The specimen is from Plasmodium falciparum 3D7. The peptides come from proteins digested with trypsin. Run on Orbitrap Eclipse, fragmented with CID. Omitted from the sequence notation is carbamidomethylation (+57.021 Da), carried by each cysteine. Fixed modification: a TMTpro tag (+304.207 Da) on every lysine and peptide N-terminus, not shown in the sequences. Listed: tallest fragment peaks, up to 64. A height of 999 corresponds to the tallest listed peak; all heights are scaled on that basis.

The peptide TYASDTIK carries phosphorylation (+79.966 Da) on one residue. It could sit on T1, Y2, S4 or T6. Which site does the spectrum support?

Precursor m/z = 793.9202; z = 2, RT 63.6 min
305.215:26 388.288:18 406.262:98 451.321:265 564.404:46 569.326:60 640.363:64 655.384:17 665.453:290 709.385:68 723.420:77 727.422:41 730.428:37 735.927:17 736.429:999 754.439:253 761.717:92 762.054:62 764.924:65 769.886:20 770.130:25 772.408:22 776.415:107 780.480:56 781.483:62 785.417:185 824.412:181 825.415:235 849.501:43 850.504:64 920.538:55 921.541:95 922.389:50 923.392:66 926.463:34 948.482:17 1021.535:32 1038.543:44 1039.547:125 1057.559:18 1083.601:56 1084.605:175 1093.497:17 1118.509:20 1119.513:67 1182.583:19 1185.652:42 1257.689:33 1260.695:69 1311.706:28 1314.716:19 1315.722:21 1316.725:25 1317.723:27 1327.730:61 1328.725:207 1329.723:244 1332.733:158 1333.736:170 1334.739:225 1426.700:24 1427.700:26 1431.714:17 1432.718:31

b2 at 569.326 and b3 at 640.363 can be explained by S4 but not by Y2. Compatible with y3 at 665.453, y4 at 780.480 and b5 at 922.389: S4. Not compatible: T6. The ions b1 at 406.262, b2 at 569.326 and b3 at 640.363 fit S4 and not T1. Position of the modification: S4. Written out: TYAS(+79.97)DTIK.

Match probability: 0.99
Assignments: 665.453 is y3 | 451.321 is y1 | 824.412 is b5-H3PO4 | 406.262 is b1 | 709.385 is b4-H3PO4 | 640.363 is b3 | 569.326 is b2 | 780.480 is y4 | 1083.601 is y7-H3PO4 | 920.538 is y6-H3PO4 | 922.389 is b5 | 564.404 is y2 | 1038.543 is b7-H3PO4 | 849.501 is y5-H3PO4 | 305.215 is tag ion | 1118.509 is b7-H2O